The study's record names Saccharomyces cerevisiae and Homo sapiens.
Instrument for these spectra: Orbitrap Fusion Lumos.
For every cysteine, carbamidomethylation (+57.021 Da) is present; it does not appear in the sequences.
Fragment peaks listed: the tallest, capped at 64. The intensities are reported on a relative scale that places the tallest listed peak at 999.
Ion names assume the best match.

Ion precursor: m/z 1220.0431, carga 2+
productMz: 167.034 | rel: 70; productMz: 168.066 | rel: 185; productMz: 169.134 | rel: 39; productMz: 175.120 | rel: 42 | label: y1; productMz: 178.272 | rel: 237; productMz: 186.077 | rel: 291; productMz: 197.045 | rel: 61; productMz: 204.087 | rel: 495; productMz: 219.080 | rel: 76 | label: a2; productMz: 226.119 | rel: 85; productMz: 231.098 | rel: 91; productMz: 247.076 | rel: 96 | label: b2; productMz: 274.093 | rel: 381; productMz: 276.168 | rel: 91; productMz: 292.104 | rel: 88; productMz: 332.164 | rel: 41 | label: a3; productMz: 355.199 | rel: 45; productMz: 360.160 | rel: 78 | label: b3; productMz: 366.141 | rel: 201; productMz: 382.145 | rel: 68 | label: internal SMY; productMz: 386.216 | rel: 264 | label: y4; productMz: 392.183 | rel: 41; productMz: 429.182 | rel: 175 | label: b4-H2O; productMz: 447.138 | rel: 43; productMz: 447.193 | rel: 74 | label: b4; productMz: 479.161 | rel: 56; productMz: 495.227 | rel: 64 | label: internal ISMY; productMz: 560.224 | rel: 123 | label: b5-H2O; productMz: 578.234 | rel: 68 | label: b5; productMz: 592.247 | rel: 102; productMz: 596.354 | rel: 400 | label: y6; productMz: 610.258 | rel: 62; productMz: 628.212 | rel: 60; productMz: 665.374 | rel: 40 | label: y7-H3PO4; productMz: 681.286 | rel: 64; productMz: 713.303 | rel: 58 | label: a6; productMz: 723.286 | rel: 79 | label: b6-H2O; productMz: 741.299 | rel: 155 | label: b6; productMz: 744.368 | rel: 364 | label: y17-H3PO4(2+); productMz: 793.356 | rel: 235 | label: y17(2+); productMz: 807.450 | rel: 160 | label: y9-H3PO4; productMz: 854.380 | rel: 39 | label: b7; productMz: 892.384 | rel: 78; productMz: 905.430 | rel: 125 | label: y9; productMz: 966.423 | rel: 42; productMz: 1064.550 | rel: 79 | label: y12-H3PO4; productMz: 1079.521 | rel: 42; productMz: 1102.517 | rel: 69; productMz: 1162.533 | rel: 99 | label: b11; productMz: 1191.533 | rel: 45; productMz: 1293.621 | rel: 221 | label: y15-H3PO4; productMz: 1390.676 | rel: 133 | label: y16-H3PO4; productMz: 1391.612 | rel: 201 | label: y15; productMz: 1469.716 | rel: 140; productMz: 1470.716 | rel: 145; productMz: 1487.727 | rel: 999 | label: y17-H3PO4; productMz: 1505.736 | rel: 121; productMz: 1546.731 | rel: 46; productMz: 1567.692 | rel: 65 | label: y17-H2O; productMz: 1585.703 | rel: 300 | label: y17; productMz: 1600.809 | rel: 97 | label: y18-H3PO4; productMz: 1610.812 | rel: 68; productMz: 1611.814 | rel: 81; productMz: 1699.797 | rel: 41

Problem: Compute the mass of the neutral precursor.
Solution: The expression (m/z − 1.00728) × 2 evaluates to 2438.072 Da.

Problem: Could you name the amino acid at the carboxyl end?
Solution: Arginine [R].

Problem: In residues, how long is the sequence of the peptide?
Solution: The peptide is 24 residues long.

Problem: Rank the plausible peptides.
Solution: DMISMYLPPGGDAADAAS(ph)PLPGGR - 0.99

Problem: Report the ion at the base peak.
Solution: The ion at m/z 1487.727 is y17-H3PO4, corresponding to the last 17 residues (PPGGDAADAASPLPGGR), charge 1+ after loss of phosphoric acid.